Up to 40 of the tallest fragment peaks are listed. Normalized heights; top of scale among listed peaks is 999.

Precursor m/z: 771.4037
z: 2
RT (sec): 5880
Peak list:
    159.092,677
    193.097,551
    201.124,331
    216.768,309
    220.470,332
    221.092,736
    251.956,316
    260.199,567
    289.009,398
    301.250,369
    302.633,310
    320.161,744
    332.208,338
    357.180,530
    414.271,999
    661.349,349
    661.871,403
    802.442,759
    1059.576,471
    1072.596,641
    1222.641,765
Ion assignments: 260.199 = y2 +LK; 802.442 = y7; 1059.576 = y9 +EK; 1222.641 = y10 +Y; 661.349 = y11^2 +V; 221.092 = b2 +GY; 320.161 = b3 +V; 193.097 = a2; 159.092 = Imm-W
First choice: GYVYEKDGALWLK - 0.90
Chemical formula: C74H108N16O20 | Theoretical neutral mass: 1540.7926 Da | Explained intensity: 52% | Bonds covered: 5 of 12 | Protein match: Arginine--tRNA ligase (argS, O67068) | Residues: 307-319 | Order taken from the database: G1-Y2, E5-K6, D7-W11, L12-K13

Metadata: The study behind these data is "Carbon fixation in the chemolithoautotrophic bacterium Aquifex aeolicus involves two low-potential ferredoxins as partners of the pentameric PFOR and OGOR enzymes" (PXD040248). The origin of the sample is Aquifex aeolicus. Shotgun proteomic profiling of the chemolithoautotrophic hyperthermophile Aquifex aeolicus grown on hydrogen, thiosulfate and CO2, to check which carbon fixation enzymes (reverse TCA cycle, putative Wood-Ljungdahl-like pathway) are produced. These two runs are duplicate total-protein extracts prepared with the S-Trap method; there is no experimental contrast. Protein digestion was performed with trypsin. The peptide ions were fragmented by HCD; the mass spectrometer was Q Exactive.